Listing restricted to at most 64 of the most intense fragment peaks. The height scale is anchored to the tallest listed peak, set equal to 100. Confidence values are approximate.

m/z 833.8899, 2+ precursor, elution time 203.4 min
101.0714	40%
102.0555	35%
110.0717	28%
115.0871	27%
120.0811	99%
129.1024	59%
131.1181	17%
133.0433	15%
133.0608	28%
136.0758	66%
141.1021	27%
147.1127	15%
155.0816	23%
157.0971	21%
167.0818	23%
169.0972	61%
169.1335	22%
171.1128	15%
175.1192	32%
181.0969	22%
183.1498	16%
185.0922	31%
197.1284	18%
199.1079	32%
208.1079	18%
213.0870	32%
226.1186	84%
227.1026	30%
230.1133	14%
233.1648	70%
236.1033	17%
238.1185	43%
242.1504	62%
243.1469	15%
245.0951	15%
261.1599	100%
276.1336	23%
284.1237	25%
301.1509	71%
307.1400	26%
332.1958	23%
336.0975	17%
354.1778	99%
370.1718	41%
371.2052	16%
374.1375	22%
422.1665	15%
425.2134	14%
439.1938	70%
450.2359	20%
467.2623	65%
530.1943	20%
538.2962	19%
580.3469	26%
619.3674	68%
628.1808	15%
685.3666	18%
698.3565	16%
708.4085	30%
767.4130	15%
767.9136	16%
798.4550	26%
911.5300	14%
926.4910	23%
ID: LFAPQQILQC[+57.0215]S[+79.9663]PAN (99%)
Modifications: carbamidomethylation on C10 and phosphorylation on S11 | Formula: C70H112N19O24PS | Bond coverage: 8 of 13 | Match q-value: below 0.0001 | Organism: Homo sapiens | Measured neutral mass: 1665.765 Da
Matched peaks:
m/z 101.0714: imm(Q)
m/z 120.0811: imm(F)
m/z 133.0433: imm(C(cam))
m/z 133.0608: y1
m/z 233.1648: a2
m/z 243.1469: b2-H2O
m/z 261.1599: b2
m/z 284.1237: y3-NH3
m/z 301.1509: y3
m/z 332.1958: b3
m/z 336.0975: internal-S[+79.9663]PA
m/z 354.1778: internal-PQQ
m/z 370.1718: y4-H3PO4
m/z 425.2134: internal-APQQ
m/z 467.2623: internal-PQQI
m/z 580.3469: internal-PQQIL
m/z 628.1808: y5
m/z 685.3666: b6
m/z 708.4085: internal-PQQILQ
m/z 798.4550: b7
m/z 911.5300: b8

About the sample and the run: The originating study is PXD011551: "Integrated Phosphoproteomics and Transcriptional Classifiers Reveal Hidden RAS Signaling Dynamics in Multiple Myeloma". The sample was sourced from Homo sapiens. Sample conditions: health: multiple myeloma; strain: MM.1S; extract: phosphopeptide enrichment (Fe3+-IMAC). The digestion used trypsin. For these measurements the instrument was Q Exactive Plus and fragmentation was done by HCD.